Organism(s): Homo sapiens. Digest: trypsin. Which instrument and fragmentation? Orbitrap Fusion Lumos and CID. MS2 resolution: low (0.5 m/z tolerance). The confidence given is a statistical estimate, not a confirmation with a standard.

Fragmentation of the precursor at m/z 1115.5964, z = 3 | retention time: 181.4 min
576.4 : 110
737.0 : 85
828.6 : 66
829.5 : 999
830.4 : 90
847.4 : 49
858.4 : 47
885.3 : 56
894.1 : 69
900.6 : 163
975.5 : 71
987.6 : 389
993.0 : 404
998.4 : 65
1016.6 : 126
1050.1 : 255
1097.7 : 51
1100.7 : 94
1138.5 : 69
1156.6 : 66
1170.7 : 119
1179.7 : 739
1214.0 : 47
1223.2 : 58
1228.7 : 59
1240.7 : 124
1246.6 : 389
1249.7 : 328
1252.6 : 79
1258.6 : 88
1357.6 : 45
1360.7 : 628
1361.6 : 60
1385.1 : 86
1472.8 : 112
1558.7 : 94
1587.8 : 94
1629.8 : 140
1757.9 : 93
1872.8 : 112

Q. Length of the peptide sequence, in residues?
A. A total of 29 residues.

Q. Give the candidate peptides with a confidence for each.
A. (tmt)-GSVSASEQGTLNPTAQDPFQLSAPGVSLK(tmt)
Probability correct: 0.99
Other possibilities: -

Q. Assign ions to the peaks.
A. 576.4 y3+, 829.5 y6+, 900.6 y7+, 987.6 y8+, 1100.7 y9+, 1228.7 y10+, 1472.8 y12+, 737.0 y12++, 1587.8 y13+, 858.4 y14++, 894.1 y15++, 993.0 y17++, 1249.7 y22++, 1357.6 y24++, 847.4 b7+, 975.5 b8+, 1246.6 b11+, 1360.7 b12+, 1558.7 b14+, 1629.8 b15+, 1757.9 b16+, 1872.8 b17+, 1179.7 b21++, 1223.2 b22++, 1258.6 b23++, 1385.1 b26++, 1097.7 y19-H2O++, 1240.7 y22-H2O++, 1170.7 b21-H2O++, 1214.0 b22-H2O++, 1050.1 y18++ or b19-H2O++, 830.4 y6+ M+1, 1361.6 b12+ M+1

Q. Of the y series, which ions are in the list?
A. y3, y6, y7, y8, y9, y10, y12, y13, y14, y15, y17, y22 and y24.

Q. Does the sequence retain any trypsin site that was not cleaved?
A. Missed sites: 0.

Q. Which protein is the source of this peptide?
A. ATP-dependent DNA helicase Q5 (RECQL5, O94762), residues 885 to 913.

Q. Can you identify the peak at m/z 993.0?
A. Ion: y17++. m/z: 993.0. Corresponds to the last 17 residues (PTAQDPFQLSAPGVSLK), charge 2+.